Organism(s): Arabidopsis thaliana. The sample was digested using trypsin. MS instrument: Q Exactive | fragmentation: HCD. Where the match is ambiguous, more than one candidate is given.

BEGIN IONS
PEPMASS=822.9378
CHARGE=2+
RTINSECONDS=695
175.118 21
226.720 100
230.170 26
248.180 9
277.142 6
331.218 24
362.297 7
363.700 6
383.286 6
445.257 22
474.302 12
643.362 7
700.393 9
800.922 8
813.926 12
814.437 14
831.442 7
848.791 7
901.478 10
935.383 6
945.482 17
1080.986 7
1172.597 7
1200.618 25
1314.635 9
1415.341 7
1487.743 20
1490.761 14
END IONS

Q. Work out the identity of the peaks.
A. y1 (175.118), whole tag (230.170), b1 (331.218), b2 (445.257), y4 (474.302), b4 (643.362), y6 (700.393), precursor-H2O^2+ (813.926), y7 (814.437), b6 (831.442), y8 (901.478), b7 (945.482), y11 (1200.618), y12 (1314.635)

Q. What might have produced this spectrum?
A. (+229.16)-TNPTTSNPEVSIR
Conf.: confident, 99%
Competing matches: none close